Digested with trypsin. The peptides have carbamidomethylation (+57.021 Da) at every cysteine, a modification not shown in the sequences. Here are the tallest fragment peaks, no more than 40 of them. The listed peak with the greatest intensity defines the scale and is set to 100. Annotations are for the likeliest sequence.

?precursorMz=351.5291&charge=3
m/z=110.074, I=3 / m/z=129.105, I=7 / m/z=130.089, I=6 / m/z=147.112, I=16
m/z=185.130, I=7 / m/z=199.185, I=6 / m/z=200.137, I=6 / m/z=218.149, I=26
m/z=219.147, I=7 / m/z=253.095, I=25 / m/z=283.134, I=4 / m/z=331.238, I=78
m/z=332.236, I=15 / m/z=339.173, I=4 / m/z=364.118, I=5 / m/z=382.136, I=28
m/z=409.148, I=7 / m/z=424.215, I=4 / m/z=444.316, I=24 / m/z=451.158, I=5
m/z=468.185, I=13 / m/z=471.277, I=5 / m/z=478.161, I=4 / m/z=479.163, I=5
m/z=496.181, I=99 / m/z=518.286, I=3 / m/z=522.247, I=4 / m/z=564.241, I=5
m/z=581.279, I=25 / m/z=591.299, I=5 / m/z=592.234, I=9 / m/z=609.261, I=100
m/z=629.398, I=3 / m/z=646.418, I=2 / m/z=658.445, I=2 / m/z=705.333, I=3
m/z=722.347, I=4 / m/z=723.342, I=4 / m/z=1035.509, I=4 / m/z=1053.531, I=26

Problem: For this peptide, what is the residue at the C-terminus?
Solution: Lysine (K)

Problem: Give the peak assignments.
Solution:
  609.261 b5
  496.181 b4
  331.238 y3
  382.136 b3
  218.149 y2
  253.095 b2
  444.316 y4
  147.112 y1
  468.185 a4
  592.234 b5-NH3
  185.130 int(IA)
  130.089 y1-NH3
  200.137 y2-H2O
  364.118 b3-H2O
  722.347 b6
  478.161 b4-H2O
  110.074 immonium H
  705.333 b6-NH3

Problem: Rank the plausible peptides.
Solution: DHENIIIAK (almost certain, 99%)

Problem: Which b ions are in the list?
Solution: b2, b3, b4, b5 and b6.

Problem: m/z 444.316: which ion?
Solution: Ion y4 is the peak at m/z 444.316: the last 4 residues (IIAK), charge 1+.

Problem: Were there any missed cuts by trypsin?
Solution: Zero.